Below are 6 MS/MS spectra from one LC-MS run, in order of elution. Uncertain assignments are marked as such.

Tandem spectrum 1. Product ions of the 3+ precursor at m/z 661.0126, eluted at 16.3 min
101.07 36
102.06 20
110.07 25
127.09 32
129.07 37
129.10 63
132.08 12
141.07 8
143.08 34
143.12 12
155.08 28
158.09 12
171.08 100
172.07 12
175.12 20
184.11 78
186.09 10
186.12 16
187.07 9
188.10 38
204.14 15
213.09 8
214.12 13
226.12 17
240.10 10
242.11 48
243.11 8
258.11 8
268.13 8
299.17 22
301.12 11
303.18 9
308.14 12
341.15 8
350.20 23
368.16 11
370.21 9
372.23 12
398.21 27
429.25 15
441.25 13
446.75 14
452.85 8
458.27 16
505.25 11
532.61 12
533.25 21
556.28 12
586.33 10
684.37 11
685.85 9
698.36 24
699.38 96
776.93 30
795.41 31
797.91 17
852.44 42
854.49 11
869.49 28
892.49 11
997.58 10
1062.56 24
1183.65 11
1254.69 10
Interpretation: GANGEP(+15.99)GKAGEKGLP(+15.99)GAP(+15.99)GLR (likely)
Annotated peaks: y7 = 699.38, int(P(+15.99)GA) = 242.11, b2 = 129.07, a2 = 101.07, y16++ = 776.93, y9 = 869.49, y7++ = 350.20, int(P(+15.99)GK) = 299.17, imm(E) = 102.06, y1 = 175.12, y4 = 458.27, y4-NH3 = 441.25, int(P(+15.99)GKAGE) = 556.28, y1-NH3 = 158.09, y12 = 1183.65, int(NGE) = 301.12, y6 = 586.33, y13 = 1254.69, y10 = 997.58, int(AGE-H2O) = 240.10, int(P(+15.99)GKA) = 370.21, int(AGE) = 258.11, b3 = 243.11

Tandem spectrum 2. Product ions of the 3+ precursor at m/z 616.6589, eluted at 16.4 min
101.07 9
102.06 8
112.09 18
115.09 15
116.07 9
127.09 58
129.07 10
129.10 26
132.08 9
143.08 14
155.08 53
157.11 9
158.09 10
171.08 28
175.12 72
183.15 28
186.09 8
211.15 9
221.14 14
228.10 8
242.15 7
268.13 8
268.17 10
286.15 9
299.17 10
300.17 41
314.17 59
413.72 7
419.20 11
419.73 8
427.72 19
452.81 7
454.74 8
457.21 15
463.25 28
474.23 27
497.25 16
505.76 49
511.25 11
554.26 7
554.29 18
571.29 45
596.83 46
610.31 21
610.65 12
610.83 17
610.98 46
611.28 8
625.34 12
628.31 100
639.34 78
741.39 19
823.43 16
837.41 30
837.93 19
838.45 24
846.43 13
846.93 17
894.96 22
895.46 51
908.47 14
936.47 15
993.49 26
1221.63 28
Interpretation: RGARGEP(+15.99)GGVGPIGPP(+15.99)GER (likely)
Annotated peaks: y6 = 628.31, b14++ = 639.34, y1 = 175.12, b6++ = 314.17, int(GP-CO) = 127.09, int(GP) = 155.08, y9 = 895.46, b11++ = 505.76, parent-NH3+++ = 610.98, y5 = 571.29, b9-NH3 = 837.41, int(P(+15.99)G) = 171.08, int(PI-CO) = 183.15, y13 = 1221.63, y4 = 474.23, b11-NH3 = 993.49, y8 = 838.45, b6-NH3 = 610.31, y7 = 741.39, b9++ = 427.72, b12++ = 554.29, imm(R-NH3) = 112.09, b13++ = 610.83, y18++ isotope = 846.93, b11-NH3++ = 497.25, b10-NH3 = 936.47, y4-NH3 = 457.21, b4++ = 221.14, int(P(+15.99)G-CO) = 143.08, y18++ = 846.43, parent-H2O+++ = 610.65, b9-NH3++ = 419.20, int(GA) = 129.07, y1-NH3 = 158.09, int(GPI) = 268.17, int(GA-CO) = 101.07, y1-H2O = 157.11, int(PI) = 211.15, y5++ = 286.15, y8++ = 419.73, int(P(+15.99)GG) = 228.10, y6-NH3 = 611.28, imm(E) = 102.06, int(GPP(+15.99)) = 268.13, y5-NH3 = 554.26

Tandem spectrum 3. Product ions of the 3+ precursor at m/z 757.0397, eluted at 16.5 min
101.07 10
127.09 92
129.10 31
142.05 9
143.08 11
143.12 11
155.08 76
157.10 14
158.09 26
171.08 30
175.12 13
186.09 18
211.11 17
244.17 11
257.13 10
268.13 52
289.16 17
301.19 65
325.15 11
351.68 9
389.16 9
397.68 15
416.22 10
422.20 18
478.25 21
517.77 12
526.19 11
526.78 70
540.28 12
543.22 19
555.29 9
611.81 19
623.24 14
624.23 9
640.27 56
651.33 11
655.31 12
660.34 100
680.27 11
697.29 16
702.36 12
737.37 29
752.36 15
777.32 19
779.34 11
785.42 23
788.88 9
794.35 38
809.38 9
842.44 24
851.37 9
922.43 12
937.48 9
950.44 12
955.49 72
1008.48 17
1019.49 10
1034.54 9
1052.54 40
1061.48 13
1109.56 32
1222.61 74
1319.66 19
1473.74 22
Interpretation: VGPP(+15.99)GSNGNPGPP(+15.99)GPP(+15.99)GPSGKDGPK (likely)
Annotated peaks: y14++ = 660.34, int(GP-CO) = 127.09, int(GP) = 155.08, y13 = 1222.61, y10 = 955.49, y11++ = 526.78, y3 = 301.19, int(GPP(+15.99)) = 268.13, y11 = 1052.54, y12 = 1109.56, a2 = 129.10, int(P(+15.99)G) = 171.08, y16++ = 737.37, y9 = 842.44, y8 = 785.42, y16 = 1473.74, y10++ = 478.25, int(P(+15.99)GSNGN) = 543.22, y13++ = 611.81, y14 = 1319.66, int(PGPP(+15.99)G) = 422.20, int(PP(+15.99)) = 211.11, y22++ = 1008.48, b2 = 157.10, b11 = 950.44, y11-H2O++ = 517.77, int(P(+15.99)GPSGK) = 540.28, y14-H2O++ = 651.33, y2 = 244.17, int(P(+15.99)G-CO) = 143.08, b9-NH3 = 779.34, int(GPP(+15.99)G) = 325.15, y4 = 416.22, y12++ = 555.29, y10-H2O = 937.48, y11-H2O = 1034.54

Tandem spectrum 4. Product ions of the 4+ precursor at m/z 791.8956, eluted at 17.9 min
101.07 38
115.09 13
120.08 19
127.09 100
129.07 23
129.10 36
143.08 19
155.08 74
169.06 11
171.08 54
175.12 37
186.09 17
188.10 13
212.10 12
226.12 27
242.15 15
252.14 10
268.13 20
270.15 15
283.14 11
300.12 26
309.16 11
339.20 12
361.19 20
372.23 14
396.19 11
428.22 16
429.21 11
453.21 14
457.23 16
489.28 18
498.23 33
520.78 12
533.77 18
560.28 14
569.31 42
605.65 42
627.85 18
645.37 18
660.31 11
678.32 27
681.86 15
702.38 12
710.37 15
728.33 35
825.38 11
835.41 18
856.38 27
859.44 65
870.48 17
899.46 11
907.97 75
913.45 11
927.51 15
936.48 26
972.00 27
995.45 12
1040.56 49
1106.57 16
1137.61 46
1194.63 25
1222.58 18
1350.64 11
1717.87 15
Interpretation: GAP(+15.99)GEKGEGGPP(+15.99)GVAGPPGGSGPAGPP(+15.99)GPQGVKGER (long shot)
Annotated peaks: int(GP-CO) = 127.09, y20++ = 907.97, int(GP) = 155.08, y19++ = 859.44, int(P(+15.99)G) = 171.08, y10 = 1040.56, y11 = 1137.61, y20+++ = 605.65, y11++ = 569.31, a2 = 101.07, y1 = 175.12, y22++ = 972.00, int(PQ) = 226.12, b10 = 856.38, y21++ = 936.48, int(P(+15.99)GE) = 300.12, y12 = 1194.63, b2 = 129.07, int(GPP(+15.99)) = 268.13, y3 = 361.19, int(P(+15.99)G-CO) = 143.08, b14 = 1222.58, y6 = 645.37, y4 = 489.28, int(QG) = 186.09, y8 = 870.48, y25++ = 1106.57, int(P(+15.99)GEK) = 428.22, y9 = 927.51, y15++ = 710.37, int(P(+15.99)GV) = 270.15, y14++ = 681.86, y19 = 1717.87, int(P(+15.99)GPQG) = 453.21, y10++ = 520.78, int(GGP) = 212.10, b16 = 1350.64, y20-NH3++ = 899.46, int(GPPG) = 309.16, int(GPQ) = 283.14, int(P(+15.99)GPQ) = 396.19, int(GPP) = 252.14

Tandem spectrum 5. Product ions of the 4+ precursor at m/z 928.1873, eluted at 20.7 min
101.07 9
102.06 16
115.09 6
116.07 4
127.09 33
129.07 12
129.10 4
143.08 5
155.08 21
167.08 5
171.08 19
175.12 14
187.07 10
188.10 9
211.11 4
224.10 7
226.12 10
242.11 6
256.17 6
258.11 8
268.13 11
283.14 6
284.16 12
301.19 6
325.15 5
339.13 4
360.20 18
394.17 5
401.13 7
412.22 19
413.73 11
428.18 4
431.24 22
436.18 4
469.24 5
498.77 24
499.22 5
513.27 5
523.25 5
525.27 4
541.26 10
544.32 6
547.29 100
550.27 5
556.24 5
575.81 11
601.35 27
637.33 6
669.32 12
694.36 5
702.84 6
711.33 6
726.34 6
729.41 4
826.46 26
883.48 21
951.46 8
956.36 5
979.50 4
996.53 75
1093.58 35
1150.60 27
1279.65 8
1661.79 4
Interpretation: AGEP(+15.99)GLQGPAGPP(+15.99)GEKGEP(+15.99)GDDGPSGAEGPP(+15.99)GPQGLAGQR (likely)
Annotated peaks: y11++ = 547.29, y10 = 996.53, y11 = 1093.58, int(GP-CO) = 127.09, y6 = 601.35, y12 = 1150.60, y8 = 826.46, y10++ = 498.77, y4 = 431.24, int(GP) = 155.08, y9 = 883.48, int(P(+15.99)GLQ) = 412.22, int(P(+15.99)G) = 171.08, y3 = 360.20, imm(E) = 102.06, y1 = 175.12, b2 = 129.07, int(P(+15.99)GL) = 284.16, b7 = 669.32, y12++ = 575.81, y8++ = 413.73, int(GPP(+15.99)) = 268.13, int(GE) = 187.07, b6 = 541.26, int(PQ) = 226.12, a2 = 101.07, b3 = 258.11, y13 = 1279.65, b11 = 951.46, int(GPS-H2O) = 224.10, int(P(+15.99)GDD) = 401.13, int(QGP) = 283.14, b8 = 726.34, y5 = 544.32, int(GPS) = 242.11, int(GPP(+15.99)G) = 325.15, int(PSGAEG) = 499.22, int(P(+15.99)G-CO) = 143.08, int(P(+15.99)GLQG) = 469.24, b6-H2O = 523.25, int(PP(+15.99)GPQG) = 550.27, a6 = 513.27, y7 = 729.41, int(PP(+15.99)) = 211.11, y10-NH3 = 979.50, int(PP(+15.99)GEK) = 525.27, b5 = 428.18, b18 = 1661.79

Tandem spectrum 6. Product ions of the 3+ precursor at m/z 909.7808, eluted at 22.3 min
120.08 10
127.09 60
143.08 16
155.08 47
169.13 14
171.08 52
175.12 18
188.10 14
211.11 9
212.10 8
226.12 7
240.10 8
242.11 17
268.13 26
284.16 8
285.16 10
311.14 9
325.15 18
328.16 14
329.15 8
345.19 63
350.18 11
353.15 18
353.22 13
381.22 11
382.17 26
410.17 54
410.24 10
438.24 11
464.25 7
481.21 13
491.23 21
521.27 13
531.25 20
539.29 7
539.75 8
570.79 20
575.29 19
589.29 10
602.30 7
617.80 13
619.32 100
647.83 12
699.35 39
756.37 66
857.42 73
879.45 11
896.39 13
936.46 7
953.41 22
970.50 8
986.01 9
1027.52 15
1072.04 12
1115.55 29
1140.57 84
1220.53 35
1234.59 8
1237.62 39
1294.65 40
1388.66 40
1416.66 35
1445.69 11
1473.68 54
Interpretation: QGAP(+15.99)GASGDRGPP(+15.99)GPVGPP(+15.99)GLTGPAGEP(+15.99)GR (likely)
Annotated peaks: y13++ = 619.32, y12 = 1140.57, y9 = 857.42, y8 = 756.37, y3 = 345.19, int(GP-CO) = 127.09, b17-NH3 = 1473.68, b5-NH3 = 410.17, int(P(+15.99)G) = 171.08, int(GP) = 155.08, y14 = 1294.65, y7 = 699.35, y13 = 1237.62, b16-NH3 = 1416.66, b14-NH3 = 1220.53, y24++ = 1115.55, int(GPP(+15.99)) = 268.13, b11-NH3 = 953.41, y5 = 531.25, y12++ = 570.79, y1 = 175.12, int(GPP(+15.99)G) = 325.15, b4-NH3 = 353.15, int(GAP(+15.99)) = 242.11, int(P(+15.99)G-CO) = 143.08, y11 = 1027.52, y3-NH3 = 328.16, int(PP(+15.99)GPVG) = 521.27, b6-NH3 = 481.21, b10-NH3 = 896.39, y14++ = 647.83, y23++ = 1072.04, int(PP(+15.99)GL) = 381.22, y7++ = 350.18, y19++ = 879.45, int(PP(+15.99)) = 211.11, y21++ = 986.01, int(P(+15.99)GL) = 284.16, int(P(+15.99)GAS) = 329.15, y10 = 970.50, b3-NH3 = 240.10, int(PP(+15.99)GLTG) = 539.29, y6 = 602.30, int(PP(+15.99)GPV) = 464.25, int(GPA) = 226.12

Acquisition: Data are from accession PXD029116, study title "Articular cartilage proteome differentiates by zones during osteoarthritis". The origin of the sample is Homo sapiens. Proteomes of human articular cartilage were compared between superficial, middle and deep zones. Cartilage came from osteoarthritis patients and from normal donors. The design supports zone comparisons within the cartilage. Experimental condition: material: articular cartilage; extract: superficial zone. Proteins were proteolysed with trypsin. The mass spectrometer used for acquisition was Q Exactive.